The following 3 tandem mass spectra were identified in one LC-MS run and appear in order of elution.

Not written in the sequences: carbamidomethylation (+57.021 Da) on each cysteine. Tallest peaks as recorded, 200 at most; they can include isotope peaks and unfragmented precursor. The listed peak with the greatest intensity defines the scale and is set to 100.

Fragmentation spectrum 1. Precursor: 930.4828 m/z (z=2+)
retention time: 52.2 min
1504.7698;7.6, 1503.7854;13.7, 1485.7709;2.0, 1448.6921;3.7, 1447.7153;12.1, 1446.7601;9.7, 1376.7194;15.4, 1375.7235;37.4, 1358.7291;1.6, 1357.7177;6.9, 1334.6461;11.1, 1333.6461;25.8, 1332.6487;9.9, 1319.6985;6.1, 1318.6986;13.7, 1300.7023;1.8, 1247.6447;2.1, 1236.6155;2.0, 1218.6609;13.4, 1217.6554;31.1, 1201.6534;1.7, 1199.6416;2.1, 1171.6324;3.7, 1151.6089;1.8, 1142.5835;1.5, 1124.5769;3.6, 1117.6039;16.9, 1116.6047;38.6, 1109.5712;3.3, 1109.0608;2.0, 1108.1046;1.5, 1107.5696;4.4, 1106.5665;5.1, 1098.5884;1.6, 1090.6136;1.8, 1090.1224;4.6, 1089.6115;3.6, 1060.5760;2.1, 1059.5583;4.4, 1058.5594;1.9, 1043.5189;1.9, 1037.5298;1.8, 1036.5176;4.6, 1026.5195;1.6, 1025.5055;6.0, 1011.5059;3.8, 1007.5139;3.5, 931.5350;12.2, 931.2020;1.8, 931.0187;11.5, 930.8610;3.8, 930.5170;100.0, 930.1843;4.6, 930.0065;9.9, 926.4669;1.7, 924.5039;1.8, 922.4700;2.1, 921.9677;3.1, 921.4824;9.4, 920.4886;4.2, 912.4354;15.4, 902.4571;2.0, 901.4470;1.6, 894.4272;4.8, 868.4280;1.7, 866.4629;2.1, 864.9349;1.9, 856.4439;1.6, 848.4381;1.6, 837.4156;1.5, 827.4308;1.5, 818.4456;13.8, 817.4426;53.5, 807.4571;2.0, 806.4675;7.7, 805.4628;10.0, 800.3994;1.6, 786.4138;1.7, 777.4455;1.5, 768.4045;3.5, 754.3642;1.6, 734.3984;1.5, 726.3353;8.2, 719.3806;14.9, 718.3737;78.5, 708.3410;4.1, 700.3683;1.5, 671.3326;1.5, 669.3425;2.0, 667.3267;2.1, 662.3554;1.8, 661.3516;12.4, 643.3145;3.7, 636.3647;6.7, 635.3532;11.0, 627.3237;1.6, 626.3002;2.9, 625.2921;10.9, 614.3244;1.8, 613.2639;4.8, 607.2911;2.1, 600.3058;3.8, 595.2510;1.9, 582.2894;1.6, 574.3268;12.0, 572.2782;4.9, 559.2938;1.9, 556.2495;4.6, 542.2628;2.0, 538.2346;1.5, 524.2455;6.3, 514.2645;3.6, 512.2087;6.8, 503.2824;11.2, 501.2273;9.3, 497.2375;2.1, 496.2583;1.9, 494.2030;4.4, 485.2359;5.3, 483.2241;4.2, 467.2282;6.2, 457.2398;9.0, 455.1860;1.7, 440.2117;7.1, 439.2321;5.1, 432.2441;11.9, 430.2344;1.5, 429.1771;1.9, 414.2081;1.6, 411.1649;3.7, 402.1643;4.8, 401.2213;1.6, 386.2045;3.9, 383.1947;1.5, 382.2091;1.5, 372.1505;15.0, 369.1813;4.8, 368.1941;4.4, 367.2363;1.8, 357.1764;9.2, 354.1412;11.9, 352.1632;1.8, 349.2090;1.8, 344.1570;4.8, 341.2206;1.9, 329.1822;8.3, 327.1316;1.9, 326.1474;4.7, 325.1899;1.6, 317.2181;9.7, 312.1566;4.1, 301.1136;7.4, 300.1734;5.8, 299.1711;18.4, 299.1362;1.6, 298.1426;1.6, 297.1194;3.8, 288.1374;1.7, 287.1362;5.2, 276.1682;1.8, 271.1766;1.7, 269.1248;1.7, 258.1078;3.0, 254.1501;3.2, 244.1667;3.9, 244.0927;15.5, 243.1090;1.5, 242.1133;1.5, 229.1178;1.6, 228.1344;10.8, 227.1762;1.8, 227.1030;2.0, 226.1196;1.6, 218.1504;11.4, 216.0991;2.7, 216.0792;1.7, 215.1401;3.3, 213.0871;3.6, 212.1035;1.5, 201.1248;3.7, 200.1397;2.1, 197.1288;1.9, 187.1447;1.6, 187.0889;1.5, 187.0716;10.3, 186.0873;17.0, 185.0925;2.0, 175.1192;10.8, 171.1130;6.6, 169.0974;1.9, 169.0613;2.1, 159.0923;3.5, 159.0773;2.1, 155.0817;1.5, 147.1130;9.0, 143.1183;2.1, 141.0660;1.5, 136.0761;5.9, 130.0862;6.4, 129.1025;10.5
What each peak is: y1 +K (147.1130); y2 +A (218.1504); y3 +V (317.2181); y4 +D (432.2441); y5 +A (503.2824); y7 +SA (661.3516); y8 +G (718.3737); y9 +V (817.4426); y11 +WL (1116.6047); y12 +T (1217.6554); y13 +T (1318.6986); y14 +G (1375.7235); y15 +A (1446.7601); y16 +G (1503.7854); b2 +IG (171.1130); b3 +G (228.1344); b4 +E (357.1764); b6 +GA (485.2359); b7 +G (542.2628); b11 (1043.5189); b12 +V (1142.5835); y1-H2O (129.1025); y1-NH3 (130.0862); y2-NH3 (201.1248); y8-H2O (700.3683); y11-H2O (1098.5884); y12-H2O (1199.6416); y13-H2O (1300.7023); y14-H2O (1357.7177); y16-H2O (1485.7709); y19-H2O++ (864.9349); b6-H2O (467.2282); b7-H2O (524.2455); b8-H2O (625.2921); b9-H2O (726.3353); b11-H2O (1025.5055); b12-H2O (1124.5769); a2 (143.1183); a3 (200.1397); a4 (329.1822); a6 (457.2398); a7 (514.2645); precursor-H2O++ (921.4824); precursor-NH3++ (921.9677); int GT-H2O (141.0660); int GT (159.0773); int GE-H2O (169.0613); int GE (187.0716); int GSA (216.0991); int GGE (244.0927); int EGA (258.1078); int GAGT (287.1362); int WL (300.1734); int GGEG (301.1136); int TWL (401.2213); imm. W (159.0923); int GAGT 13C (288.1374); b8-H2O 13C (626.3002); y7 13C (662.3554); y8 13C (719.3806); y9 13C (818.4456); precursor-NH3++ 13C (922.4700); y11 13C (1117.6039); y12 13C (1218.6609); y13 13C (1319.6985); y14-H2O 13C (1358.7291); y14 13C (1376.7194)
Suggested sequence: IGGEGAGTTWLVGSAADVAK
Est. probability: 99%
Modified residues: none
Monoisotopic mass: 1858.9425 Da
Precursor mass error: +4.6 ppm
Stretches of unproven order: I1-G2, W10-L11, S14-A15
Probably co-isolated: ANLLNPEADDAVPYVTR [z=2] - y1 (175.1192); b2 (186.0873); y2 (276.1682); b3 (299.1711); y5 (635.3532); y7 (805.4628); y8 (920.4886); y12 (1332.6487)

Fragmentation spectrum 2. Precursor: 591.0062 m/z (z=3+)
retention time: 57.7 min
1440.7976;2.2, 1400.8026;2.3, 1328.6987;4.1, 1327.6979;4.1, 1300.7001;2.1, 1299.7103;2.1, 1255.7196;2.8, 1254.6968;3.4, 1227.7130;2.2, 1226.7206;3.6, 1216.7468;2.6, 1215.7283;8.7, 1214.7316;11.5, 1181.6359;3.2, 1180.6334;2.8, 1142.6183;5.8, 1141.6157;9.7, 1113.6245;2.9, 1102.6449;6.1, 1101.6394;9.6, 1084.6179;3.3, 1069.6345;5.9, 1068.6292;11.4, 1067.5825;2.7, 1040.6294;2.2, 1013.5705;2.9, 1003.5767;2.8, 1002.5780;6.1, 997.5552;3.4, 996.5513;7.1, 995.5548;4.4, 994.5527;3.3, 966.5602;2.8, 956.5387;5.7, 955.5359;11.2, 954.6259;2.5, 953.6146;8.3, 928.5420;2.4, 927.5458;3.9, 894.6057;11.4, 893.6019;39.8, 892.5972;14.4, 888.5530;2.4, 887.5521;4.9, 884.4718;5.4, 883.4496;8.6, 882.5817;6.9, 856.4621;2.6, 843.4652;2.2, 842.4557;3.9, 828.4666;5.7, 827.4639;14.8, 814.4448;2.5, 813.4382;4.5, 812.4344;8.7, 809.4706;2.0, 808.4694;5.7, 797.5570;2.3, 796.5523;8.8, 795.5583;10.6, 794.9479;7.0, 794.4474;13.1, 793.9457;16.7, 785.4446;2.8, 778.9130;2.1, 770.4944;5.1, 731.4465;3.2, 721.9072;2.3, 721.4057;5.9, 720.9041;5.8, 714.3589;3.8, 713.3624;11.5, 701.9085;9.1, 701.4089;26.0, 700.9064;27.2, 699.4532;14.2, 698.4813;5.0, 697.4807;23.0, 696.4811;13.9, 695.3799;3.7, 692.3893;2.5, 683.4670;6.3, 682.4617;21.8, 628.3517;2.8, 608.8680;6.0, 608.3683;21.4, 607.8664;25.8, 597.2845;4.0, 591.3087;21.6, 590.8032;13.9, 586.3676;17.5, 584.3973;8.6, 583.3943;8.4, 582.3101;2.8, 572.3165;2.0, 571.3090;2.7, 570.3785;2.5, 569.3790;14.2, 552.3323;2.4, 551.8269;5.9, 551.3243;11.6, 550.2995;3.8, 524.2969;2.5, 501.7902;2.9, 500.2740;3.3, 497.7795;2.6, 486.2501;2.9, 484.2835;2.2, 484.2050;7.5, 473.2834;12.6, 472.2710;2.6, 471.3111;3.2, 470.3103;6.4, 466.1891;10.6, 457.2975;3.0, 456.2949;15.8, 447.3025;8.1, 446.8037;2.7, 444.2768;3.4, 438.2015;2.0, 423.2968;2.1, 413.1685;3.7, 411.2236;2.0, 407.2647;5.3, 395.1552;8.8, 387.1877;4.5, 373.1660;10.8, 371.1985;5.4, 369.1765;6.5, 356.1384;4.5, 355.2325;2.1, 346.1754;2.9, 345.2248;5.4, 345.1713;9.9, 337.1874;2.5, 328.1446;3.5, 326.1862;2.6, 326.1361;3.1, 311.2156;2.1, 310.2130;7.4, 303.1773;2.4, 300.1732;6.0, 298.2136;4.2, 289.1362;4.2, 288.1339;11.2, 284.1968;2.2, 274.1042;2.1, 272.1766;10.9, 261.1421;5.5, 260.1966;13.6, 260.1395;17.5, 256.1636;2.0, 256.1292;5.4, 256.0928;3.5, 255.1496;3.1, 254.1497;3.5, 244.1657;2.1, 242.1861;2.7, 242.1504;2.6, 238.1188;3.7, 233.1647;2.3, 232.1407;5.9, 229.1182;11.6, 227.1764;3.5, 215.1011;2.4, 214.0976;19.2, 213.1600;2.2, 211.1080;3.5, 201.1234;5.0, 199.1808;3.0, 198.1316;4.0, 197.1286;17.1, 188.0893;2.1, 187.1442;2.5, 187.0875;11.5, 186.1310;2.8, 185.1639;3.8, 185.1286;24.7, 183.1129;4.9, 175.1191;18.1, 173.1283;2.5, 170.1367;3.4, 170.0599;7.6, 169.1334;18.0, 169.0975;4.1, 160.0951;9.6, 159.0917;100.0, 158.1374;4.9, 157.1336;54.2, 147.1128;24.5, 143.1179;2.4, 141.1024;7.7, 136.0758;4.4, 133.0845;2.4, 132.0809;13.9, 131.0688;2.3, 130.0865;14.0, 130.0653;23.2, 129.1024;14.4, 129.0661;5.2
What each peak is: y1 +K (147.1128); y2 +I (260.1966); y3 +F (407.2647); y6 +PNL (731.4465); y7 +R (887.5521); y7++ (444.2768); y8 +D (1002.5780); y8++ (501.7902); y9 +V (1101.6394); y9++ (551.3243); y10 +L (1214.7316); y10++ (607.8664); y11 +W (1400.8026); y11++ (700.9064); y12++ +W (793.9457); b2 +AL (185.1286); b7 (884.4718); y1-H2O (129.1024); y1-NH3 (130.0865); y2-H2O (242.1861); y9-NH3 (1084.6179); y11-NH3++ (692.3893); a2 (157.1336); int LWW (486.2501); imm. W (159.0917); a2 13C (158.1374); imm. W 13C (160.0951); b2 13C (186.1310); y9++ 13C (551.8269); y9++ 13C2 (552.3323); y10++ 13C (608.3683); y10++ 13C2 (608.8680); y11++ 13C (701.4089); y11++ 13C2 (701.9085); y12++ 13C (794.4474); y12++ 13C2 (794.9479); y7 13C (888.5530); y8 13C (1003.5767); y9 13C (1102.6449); y10 13C (1215.7283)
Suggested sequence: ALWWLVDRPNLFIK
Est. probability: 99%
Modified residues: none
Monoisotopic mass: 1769.9981 Da
Precursor mass error: -0.7 ppm
Stretches of unproven order: A1-L2, P9-L11
Probably co-isolated: TWPVLIVPVR [z=2] - y1 (175.1191); b2 (288.1339); y4 (470.3103); y5 (583.3943); y6 (696.4811); y8 (892.5972)

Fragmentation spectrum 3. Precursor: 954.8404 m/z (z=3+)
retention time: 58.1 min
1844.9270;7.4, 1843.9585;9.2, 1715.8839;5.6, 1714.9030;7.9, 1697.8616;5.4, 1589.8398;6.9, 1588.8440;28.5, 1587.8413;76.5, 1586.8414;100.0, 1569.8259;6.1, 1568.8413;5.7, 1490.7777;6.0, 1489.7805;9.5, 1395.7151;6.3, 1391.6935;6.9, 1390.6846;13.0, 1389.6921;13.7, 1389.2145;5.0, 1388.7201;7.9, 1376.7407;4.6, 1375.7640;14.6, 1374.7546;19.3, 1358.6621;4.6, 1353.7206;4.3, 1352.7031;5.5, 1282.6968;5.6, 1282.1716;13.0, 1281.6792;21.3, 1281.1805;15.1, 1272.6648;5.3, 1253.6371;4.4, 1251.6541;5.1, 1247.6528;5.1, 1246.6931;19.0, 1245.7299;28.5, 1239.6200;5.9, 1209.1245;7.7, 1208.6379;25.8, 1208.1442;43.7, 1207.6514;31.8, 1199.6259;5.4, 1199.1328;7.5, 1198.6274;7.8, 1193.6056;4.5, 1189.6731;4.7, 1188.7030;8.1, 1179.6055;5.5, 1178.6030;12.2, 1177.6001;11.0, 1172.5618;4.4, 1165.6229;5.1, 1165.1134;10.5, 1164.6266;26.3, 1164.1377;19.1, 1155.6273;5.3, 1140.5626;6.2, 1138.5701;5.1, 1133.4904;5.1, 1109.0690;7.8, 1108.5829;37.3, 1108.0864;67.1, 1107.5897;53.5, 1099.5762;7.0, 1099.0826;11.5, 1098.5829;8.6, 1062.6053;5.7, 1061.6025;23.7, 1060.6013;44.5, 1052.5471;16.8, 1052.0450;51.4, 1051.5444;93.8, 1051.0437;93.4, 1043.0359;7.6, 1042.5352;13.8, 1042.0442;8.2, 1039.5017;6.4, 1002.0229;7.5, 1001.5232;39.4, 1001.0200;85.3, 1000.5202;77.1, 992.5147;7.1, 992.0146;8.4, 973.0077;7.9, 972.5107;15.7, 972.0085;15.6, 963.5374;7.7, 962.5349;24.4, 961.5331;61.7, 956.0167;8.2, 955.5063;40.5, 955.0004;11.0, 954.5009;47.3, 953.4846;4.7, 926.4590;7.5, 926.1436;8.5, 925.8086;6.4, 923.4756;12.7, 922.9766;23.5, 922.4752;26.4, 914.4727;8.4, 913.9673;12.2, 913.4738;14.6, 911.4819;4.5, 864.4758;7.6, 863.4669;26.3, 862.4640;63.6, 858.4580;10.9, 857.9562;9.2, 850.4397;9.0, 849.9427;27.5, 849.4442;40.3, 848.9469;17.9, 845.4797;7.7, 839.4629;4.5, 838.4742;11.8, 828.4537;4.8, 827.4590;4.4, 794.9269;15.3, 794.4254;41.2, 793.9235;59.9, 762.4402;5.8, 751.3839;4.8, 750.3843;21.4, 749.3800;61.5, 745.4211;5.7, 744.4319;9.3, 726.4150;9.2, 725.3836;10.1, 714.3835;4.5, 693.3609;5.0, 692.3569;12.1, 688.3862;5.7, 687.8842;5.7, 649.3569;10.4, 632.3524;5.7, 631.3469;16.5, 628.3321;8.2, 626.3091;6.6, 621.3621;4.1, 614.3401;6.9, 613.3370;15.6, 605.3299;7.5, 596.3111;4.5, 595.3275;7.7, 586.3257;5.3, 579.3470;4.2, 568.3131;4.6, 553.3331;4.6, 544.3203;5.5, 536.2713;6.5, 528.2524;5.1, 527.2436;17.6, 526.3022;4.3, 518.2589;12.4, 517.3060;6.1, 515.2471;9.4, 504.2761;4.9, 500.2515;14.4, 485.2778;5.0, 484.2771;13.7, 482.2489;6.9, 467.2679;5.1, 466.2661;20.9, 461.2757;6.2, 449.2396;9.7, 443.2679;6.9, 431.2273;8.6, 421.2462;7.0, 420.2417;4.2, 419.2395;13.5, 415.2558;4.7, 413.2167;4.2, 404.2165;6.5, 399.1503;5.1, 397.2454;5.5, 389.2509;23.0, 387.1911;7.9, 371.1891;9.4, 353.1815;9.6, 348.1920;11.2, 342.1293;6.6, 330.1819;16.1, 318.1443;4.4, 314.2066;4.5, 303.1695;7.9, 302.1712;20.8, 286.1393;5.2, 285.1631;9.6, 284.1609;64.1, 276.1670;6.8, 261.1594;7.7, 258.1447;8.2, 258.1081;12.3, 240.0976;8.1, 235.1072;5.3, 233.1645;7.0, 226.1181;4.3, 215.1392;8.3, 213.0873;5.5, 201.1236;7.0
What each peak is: y2 +TR (276.1670); y3 +I (389.2509); y4 +D (504.2761); y5 +T (605.3299); y5++ (303.1695); y6 +S (692.3569); y7 +G (749.3800); y8 +L (862.4640); y9 +V (961.5331); y10 +V (1060.6013); y11 +K (1188.7030); y12 +G (1245.7299); y13 +E (1374.7546); y13++ (687.8842); y14 +D (1489.7805); y15 +P (1586.8414); y15++ (793.9235); y16 +Q (1714.9030); y16++ (857.9562); y17 +E (1843.9585); y17++ (922.4752); y18++ +V (972.0085); y19++ +G (1000.5202); y20++ +T (1051.0437); y21++ +L (1107.5897); y22++ +L (1164.1377); y23++ +S (1207.6514); y24++ +F (1281.1805); b3 +STL (302.1712); b4 +F (449.2396); b5 +S (536.2713); b6 +L (649.3569); b7 +L (762.4402); y15-H2O (1568.8413); y15-NH3 (1569.8259); y16-NH3 (1697.8616); y16-H2O++ (848.9469); y16-NH3++ (849.4442); y17-H2O++ (913.4738); y20-H2O++ (1042.0442); y20-NH3++ (1042.5352); y21-H2O++ (1098.5829); y24-NH3++ (1272.6648); b3-H2O (284.1609); b4-H2O (431.2273); b5-H2O (518.2589); b6-H2O (631.3469); b7-H2O (744.4319); b8-H2O (845.4797); a4 (421.2462); a6 (621.3621); int SL (201.1236); int PD (213.0873); int TL (215.1392); int QP (226.1181); int LF-CO (233.1645); int FS (235.1072); int EQ-H2O (240.0976); int EQ (258.1081); int TGV (258.1447); int LF (261.1594); int GVE (286.1393); int SLL (314.2066); int LFS-H2O (330.1819); int PDE (342.1293); int LFS (348.1920); int TGVE (387.1911); int PDEG (399.1503); int SLLT (415.2558); int LFSL (461.2757); int PDEGK (527.2436); b3-H2O 13C (285.1631); b6-H2O 13C (632.3524); y13++ 13C (688.3862); y6 13C (693.3609); y7 13C (750.3843); y7 13C2 (751.3839); y15++ 13C (794.4254); y15++ 13C2 (794.9269); y16-NH3++ 13C (849.9427); y16-NH3++ 13C2 (850.4397); y16++ 13C (858.4580); y8 13C (863.4669); y8 13C2 (864.4758); y17-H2O++ 13C (913.9673); y17-H2O++ 13C2 (914.4727); y17++ 13C (922.9766); y17++ 13C2 (923.4756); y9 13C (962.5349); y9 13C2 (963.5374); y18++ 13C (972.5107); y18++ 13C2 (973.0077); y19++ 13C (1001.0200); y19++ 13C2 (1001.5232); y19++ 13C3 (1002.0229); y20-NH3++ 13C (1043.0359); y20++ 13C (1051.5444); y20++ 13C2 (1052.0450); y20++ 13C3 (1052.5471); y10 13C (1061.6025); y10 13C2 (1062.6053); y21-H2O++ 13C (1099.0826); y21-H2O++ 13C2 (1099.5762); y21++ 13C (1108.0864); y21++ 13C2 (1108.5829); y23++ 13C (1208.1442); y23++ 13C2 (1208.6379); y24++ 13C (1281.6792); y24++ 13C2 (1282.1716); y13 13C (1375.7640); y14 13C (1490.7777); y15 13C (1587.8413); y15 13C2 (1588.8440); y15 13C3 (1589.8398)
Suggested sequence: STLFSLLTGVEQPDEGKVVLGSTDITR
Est. probability: 99%
Modified residues: none
Monoisotopic mass: 2861.5022 Da
Precursor mass error: -1.0 ppm
Stretches of unproven order: S1-L3, T26-R27

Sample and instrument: The sample was prepared from Frankia alni ACN14a. The sample: strain: ACN14a. For digestion, trypsin was used. Mass spectrometer: Q Exactive.